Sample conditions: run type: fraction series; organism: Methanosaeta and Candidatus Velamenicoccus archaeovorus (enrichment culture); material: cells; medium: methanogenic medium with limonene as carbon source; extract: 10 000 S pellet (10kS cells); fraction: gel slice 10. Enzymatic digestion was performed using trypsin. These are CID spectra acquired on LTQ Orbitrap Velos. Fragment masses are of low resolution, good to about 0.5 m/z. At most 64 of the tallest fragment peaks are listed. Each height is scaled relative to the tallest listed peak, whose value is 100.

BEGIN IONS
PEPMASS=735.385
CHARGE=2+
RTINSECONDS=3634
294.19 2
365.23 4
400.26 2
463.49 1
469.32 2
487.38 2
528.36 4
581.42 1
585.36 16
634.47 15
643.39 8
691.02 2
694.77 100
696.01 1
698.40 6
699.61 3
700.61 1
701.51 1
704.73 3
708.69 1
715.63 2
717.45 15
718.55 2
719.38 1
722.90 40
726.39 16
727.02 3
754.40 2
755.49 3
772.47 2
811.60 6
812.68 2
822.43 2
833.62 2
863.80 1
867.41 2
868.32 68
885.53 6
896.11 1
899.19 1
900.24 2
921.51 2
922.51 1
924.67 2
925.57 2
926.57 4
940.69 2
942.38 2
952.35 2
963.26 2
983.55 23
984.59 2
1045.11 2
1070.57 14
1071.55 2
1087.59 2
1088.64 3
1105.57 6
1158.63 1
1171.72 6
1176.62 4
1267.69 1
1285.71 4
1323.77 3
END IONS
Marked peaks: 294.19 [y2 +FK]; 365.23 [y3 +A]; 528.36 [y4 +Y]; 585.36 [y5 +G]; 698.40 [y6 +L]; 811.60 [y7 +L]; 926.57 [y8 +D]; 983.55 [y9 +G]; 1070.57 [y10 +S]; 1171.72 [y11 +T]; 1285.71 [y12 +N]; 643.39 [y12 2+]; 487.38 [b5]; 772.47 [b8 +GDL]; 885.53 [b9 +L]; 1105.57 [b11 +GY]; 1176.62 [b12 +A]; 1323.77 [b13 +F]; 634.47 [y12-H2O 2+]; 691.02 [y13-H2O 2+]; 469.32 [b5-H2O]; 755.49 [b8-NH3]; 867.41 [b9-H2O]; 1087.59 [b11-H2O]; 1088.64 [b11-NH3]; 726.39 [prec-H2O 2+]; 812.68 [y7 isotope]; 984.59 [y9 isotope]; 1071.55 [y10 isotope]
Assignment: ALNTSGDLLGYAFK (confidence 99%)
Modified residues: none